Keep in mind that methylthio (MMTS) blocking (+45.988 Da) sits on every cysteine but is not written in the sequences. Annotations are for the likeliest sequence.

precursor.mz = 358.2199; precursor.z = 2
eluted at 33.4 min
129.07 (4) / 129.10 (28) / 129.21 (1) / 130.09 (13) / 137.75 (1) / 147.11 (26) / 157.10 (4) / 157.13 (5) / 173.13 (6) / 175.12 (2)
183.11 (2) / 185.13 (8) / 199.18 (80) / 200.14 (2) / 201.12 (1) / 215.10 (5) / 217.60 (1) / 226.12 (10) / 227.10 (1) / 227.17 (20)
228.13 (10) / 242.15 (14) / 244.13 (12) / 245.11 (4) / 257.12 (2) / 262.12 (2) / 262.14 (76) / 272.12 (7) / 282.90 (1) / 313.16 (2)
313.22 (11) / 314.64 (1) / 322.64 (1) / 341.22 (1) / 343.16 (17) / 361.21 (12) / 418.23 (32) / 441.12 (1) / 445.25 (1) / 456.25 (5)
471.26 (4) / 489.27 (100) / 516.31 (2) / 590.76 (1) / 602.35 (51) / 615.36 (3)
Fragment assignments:
m/z 129.07: internal AG
m/z 129.10: y1-18
m/z 130.09: y1-17
m/z 147.11: y1
m/z 157.10: internal GV
m/z 157.13: internal LA-28
m/z 185.13: internal LA
m/z 199.18: a2
m/z 215.10: internal VD
m/z 227.17: b2
m/z 228.13: internal AGV
m/z 242.15: internal LAG
m/z 244.13: y2-18
m/z 245.11: y2-17
m/z 262.14: y2
m/z 272.12: internal GVD
m/z 341.22: internal LAGV
m/z 343.16: internal AGVD
m/z 361.21: y3
m/z 418.23: y4
m/z 471.26: y5-18
m/z 489.27: y5
m/z 602.35: y6
First choice: ILAGVDK (0.99)
Formula: C32H58N8O10 | Precursor mass error: -3.3 ppm | Bond coverage: 6 of 6

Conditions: Origin (species): Marchantia polymorpha. Digest: trypsin. Spectra were recorded on Orbitrap Exploris 480 using HCD fragmentation.